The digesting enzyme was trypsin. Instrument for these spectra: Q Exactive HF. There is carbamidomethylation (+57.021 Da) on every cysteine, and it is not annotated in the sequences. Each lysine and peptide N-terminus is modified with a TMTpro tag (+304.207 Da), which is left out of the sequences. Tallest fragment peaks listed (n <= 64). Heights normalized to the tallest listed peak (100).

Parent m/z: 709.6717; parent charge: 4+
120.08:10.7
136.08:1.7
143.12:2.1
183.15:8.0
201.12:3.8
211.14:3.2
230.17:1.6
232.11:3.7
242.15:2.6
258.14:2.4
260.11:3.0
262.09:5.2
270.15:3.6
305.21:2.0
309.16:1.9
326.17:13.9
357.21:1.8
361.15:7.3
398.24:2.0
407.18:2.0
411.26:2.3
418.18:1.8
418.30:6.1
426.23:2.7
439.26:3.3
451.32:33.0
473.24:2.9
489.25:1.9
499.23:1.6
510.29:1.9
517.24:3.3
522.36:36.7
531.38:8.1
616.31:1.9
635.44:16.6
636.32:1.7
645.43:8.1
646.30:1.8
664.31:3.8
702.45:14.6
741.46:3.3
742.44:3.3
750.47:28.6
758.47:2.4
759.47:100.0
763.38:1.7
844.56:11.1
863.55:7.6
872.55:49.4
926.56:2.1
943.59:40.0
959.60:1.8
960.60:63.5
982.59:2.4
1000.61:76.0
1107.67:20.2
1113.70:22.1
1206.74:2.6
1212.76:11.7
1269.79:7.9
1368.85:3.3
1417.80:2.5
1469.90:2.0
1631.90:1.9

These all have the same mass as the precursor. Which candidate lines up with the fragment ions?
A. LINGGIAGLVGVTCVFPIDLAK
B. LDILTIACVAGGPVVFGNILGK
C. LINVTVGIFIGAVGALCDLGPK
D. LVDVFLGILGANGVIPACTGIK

A, that is, LINGGIAGLVGVTCVFPIDLAK.

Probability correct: 99%
Interpreted peaks: 451.32 is y1; 522.36 is y2; 635.44 is y3; 750.47 is y4; 863.55 is y5; 960.60 is y6; 1107.67 is y7; 1206.74 is y8; 418.30 is b1; 531.38 is b2; 645.43 is b3; 702.45 is b4; 759.47 is b5; 872.55 is b6; 943.59 is b7; 1000.61 is b8; 1113.70 is b9; 1212.76 is b10; 1269.79 is b11; 1368.85 is b12; 1469.90 is b13; 741.46 is b5-18; 742.44 is b5-17; 926.56 is b7-17; 982.59 is b8-18; 844.56 is a6; 183.15 is int. PI-28; 201.12 is int. VT; 211.14 is int. PI; 232.11 is int. CV-28; 242.15 is int. GIA; 258.14 is int. GVT; 260.11 is int. CV; 262.09 is int. TC; 326.17 is int. PID; 357.21 is int. VGVT; 361.15 is int. VTC; 407.18 is int. CVF; 418.18 is int. GVTC; 439.26 is int. PIDL; 473.24 is int. FPID; 510.29 is int. PIDLA; 120.08 is imm. F; 305.21 is whole tag